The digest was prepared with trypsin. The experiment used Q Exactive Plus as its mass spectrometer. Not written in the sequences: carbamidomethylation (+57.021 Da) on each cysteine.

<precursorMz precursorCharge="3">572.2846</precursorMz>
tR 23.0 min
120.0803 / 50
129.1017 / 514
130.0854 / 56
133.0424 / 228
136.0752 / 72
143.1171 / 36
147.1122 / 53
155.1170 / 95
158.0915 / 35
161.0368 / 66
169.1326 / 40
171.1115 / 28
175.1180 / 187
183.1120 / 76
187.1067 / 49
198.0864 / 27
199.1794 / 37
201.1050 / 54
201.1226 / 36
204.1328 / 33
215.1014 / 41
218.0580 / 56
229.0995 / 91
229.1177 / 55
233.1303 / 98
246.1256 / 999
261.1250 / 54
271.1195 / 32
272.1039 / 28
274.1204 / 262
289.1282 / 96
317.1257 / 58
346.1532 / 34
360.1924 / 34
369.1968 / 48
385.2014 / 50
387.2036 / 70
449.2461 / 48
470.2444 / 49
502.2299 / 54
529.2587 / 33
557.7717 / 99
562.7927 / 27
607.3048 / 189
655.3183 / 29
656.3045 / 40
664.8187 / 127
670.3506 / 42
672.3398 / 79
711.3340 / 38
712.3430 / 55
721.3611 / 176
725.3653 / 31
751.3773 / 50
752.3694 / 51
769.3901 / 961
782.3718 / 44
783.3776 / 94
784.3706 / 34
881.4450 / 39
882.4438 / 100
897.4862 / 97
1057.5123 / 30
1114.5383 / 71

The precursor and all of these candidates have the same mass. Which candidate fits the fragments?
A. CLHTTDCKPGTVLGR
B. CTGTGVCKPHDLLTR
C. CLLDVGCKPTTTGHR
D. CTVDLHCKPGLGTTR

CLLDVGCKPTTTGHR, choice C. Matched fragment ions of the b and y series: 3 for A, 1 for B, 18 for C and 1 for D.

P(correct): 0.99
Matched peaks: a1 133.0424, y1-17 158.0915, y1 175.1180, DV-28 internal 187.1067, LD-28 internal 201.1226, DV internal 215.1014, GC internal 218.0580, LD internal 229.1177, a2 246.1256, b2 274.1204, VGC internal 317.1257, GCK internal 346.1532, y3 369.1968, y7^2 385.2014, b3 387.2036, y8^2 449.2461, y4 470.2444, b4 502.2299, y9^2 529.2587, y10^2 557.7717, y11^2 607.3048, y6-17 655.3183, y12-17^2 656.3045, y12^2 664.8187, y6 672.3398, y13^2 721.3611, y7-18 751.3773, y7-17 752.3694, y7 769.3901, y8 897.4862, y9 1057.5123, y10 1114.5383
Likely interfering peptide: M[Oxidation]IVAGASAYSR (2+, m/z 571.29): b2 261.1250, b3 360.1924, y7 711.3340, y8 782.3718, y9 881.4450